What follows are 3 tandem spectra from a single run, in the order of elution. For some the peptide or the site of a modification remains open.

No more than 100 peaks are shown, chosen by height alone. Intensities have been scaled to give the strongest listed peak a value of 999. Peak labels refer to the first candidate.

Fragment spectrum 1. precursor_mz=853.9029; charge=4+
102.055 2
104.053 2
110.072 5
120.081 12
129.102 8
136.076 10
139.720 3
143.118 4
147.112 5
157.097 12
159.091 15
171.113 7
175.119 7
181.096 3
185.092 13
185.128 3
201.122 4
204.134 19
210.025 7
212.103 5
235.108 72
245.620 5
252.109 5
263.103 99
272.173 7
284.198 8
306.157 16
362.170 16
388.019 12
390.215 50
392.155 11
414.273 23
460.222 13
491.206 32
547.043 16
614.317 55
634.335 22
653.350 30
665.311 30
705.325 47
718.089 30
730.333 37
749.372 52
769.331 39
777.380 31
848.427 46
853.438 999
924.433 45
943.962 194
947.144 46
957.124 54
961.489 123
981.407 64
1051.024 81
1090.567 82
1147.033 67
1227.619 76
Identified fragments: [(147.11, "y1 +K"), (204.13, "y2 +G"), (390.22, "y3 +W"), (634.34, "y5 +IM"), (749.37, "y6 +D"), (848.43, "y7 +V"), (1090.57, "y9 +EL"), (1227.62, "y10 +H"), (614.32, "y10^2"), (943.96, "y16^2"), (1147.03, "y20^2"), (263.10, "b2 +DF"), (362.17, "b3 +V"), (129.10, "y1-H2O"), (235.11, "a2"), (157.10, "internal-PS-CO"), (185.09, "internal-PS"), (212.10, "internal-PN"), (460.22, "internal-PTFN"), (102.06, "imm. E"), (104.05, "imm. M"), (110.07, "imm. H"), (120.08, "imm. F"), (136.08, "imm. Y"), (159.09, "imm. W")]
First choice: DFVPSPTFNN[Deamidated]GHPDPNLTYAHELVDIMWGK
Probability: 70%
Alternatives: DFVPSPTFN[Deamidated]NGHPDPNLTYAHELVDIMWGK (15%); DFVPSPTFNNGHPDPNLTYAHELVDIMWGK picked at isotope +1 (5%)
The extra dalton could be deamidation or an isotope peak.

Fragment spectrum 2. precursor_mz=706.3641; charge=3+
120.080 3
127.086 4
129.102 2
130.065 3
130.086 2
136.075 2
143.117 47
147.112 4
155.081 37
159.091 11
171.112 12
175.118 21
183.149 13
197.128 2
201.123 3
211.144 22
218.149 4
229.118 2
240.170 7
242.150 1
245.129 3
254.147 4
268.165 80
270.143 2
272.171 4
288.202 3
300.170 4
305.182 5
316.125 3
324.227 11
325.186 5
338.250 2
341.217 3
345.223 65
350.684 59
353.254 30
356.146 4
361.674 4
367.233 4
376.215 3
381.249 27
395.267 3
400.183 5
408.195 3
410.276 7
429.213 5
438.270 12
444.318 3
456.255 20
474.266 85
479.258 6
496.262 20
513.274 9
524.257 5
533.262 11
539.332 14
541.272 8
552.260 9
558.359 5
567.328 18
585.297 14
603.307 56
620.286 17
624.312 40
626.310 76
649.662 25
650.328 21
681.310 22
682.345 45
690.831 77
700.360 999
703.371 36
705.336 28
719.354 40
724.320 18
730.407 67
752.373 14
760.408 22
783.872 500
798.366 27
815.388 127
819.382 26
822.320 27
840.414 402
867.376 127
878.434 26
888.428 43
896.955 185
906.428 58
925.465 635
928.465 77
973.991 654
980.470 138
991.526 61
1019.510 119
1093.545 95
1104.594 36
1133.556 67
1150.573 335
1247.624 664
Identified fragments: nothing assigned
First choice: unassigned

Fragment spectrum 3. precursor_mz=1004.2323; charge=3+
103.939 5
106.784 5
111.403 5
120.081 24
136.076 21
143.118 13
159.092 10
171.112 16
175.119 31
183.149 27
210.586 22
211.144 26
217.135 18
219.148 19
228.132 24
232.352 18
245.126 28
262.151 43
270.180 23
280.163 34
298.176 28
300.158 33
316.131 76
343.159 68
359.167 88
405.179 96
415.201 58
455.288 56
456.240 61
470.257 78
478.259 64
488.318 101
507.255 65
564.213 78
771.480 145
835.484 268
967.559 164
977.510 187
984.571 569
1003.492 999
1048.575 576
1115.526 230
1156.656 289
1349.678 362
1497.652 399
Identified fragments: [(175.12, "y1 +R"), (262.15, "y2 +S"), (488.32, "y4 +LI"), (835.48, "y7 +M[Oxidation]TV"), (1048.58, "y10 +GGV"), (1349.68, "y13 +ETA"), (228.13, "b2 +VQ"), (343.16, "b3 +D"), (456.24, "b4 +L"), (245.13, "y2-NH3"), (280.16, "internal-PLS-H2O"), (298.18, "internal-PLS"), (405.18, "internal-GVM[Oxidation]T"), (455.29, "internal-DLLL"), (470.26, "internal-QDLL")]
First choice: VQDLLLLDVAPLSLGIETAGGVM[Oxidation]TVLISR picked at isotope +1
Probability: 40%
Alternatives: anything else (60%)

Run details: Sample source (organism): Polytomella sp. SAG 198.80. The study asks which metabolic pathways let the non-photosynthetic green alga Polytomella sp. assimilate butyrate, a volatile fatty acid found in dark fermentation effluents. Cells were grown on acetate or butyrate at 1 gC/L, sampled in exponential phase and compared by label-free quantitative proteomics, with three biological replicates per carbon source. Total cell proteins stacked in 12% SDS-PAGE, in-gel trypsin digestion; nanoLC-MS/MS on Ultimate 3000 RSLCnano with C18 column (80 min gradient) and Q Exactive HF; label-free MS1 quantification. Experimental condition: strain: SAG 198.80; material: cells; medium: HBP medium with butyrate (1 gC/L); time: exponential growth phase. Proteins were digested with trypsin. Which instrument? Q Exactive HF.